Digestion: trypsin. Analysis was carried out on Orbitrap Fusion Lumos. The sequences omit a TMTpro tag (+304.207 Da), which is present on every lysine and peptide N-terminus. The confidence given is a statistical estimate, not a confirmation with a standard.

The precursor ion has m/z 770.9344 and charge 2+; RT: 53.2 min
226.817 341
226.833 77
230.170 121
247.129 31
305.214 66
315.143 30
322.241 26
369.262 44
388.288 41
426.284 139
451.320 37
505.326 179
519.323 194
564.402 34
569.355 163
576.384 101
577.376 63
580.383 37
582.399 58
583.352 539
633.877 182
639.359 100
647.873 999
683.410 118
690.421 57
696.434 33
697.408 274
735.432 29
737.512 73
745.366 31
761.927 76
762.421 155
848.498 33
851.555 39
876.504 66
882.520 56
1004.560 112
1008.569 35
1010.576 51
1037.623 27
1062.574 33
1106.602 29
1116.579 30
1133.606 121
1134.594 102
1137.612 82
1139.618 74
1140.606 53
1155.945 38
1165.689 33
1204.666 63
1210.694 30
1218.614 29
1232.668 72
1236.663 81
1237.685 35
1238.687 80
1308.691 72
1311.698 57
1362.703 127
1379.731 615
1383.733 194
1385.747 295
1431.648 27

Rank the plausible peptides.
KNWQEVE
Reliability: probable
Close rivals: none in contention

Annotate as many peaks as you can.
b5 2+: 647.873
b4 2+: 583.352
b6 2+: 697.408
p-NH3 2+: 762.421
b5-NH3 2+: 639.359
p-H2O 2+: 761.927
b1: 737.512
cleaved tag: 305.214
b2: 851.555
b4: 1165.689
y2: 247.129
b3: 1037.623

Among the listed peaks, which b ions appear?
b1, b2, b3, b4, b5 and b6.

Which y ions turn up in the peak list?
y2.